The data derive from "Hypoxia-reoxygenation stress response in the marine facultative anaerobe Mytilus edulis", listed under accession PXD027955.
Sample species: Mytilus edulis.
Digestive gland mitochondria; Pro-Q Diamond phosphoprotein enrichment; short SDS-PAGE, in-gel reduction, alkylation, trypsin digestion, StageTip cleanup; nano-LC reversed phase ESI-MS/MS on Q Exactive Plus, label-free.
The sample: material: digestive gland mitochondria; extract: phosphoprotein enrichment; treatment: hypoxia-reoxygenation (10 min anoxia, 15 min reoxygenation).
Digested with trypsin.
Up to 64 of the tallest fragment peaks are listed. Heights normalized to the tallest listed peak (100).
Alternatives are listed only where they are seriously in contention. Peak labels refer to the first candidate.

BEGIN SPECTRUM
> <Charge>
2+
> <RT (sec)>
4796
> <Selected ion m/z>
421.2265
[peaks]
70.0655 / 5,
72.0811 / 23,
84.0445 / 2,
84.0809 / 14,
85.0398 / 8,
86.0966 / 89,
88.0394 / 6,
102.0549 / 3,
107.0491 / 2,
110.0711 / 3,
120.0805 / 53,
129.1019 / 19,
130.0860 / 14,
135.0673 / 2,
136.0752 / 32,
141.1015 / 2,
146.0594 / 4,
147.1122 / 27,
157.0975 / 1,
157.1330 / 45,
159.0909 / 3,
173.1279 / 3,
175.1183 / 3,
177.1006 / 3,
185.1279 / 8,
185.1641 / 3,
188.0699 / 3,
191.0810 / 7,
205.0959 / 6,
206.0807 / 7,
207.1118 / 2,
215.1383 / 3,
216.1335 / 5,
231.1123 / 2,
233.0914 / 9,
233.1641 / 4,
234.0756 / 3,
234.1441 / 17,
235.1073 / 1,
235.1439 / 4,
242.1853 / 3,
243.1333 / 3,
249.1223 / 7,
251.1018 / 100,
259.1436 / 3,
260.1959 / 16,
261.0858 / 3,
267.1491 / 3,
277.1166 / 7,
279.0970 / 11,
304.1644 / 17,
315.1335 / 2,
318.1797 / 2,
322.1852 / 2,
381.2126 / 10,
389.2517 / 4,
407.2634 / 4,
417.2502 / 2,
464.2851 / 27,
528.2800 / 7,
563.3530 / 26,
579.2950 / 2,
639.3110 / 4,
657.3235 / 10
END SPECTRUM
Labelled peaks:
- y1+ +K, 147.1122
- y2+ +S, 234.1441
- y3+ +F, 381.2126
- y4+ +F, 528.2800
- y5+ +E, 657.3235
- b2+ +AL, 185.1279
- y1-H2O+, 129.1019
- y1-NH3+, 130.0860
- y2-H2O+, 216.1335
- y5-H2O+, 639.3110
- a2+, 157.1330
- imm. E-H2O, 84.0445
- imm. K-NH3, 84.0809
- imm. L/I, 86.0966
- imm. E, 102.0549
- imm. F, 120.0805
Best candidate: ALEFFSK [0.90]
Mods: none | Molecular formula: C41H60N8O11 | Bond coverage: 5 of 6 | Protein: Uncharacterized protein (MEDL_18128, A0A8S3RA81) | Protein positions: 387-393 | Observed mass: 840.438 Da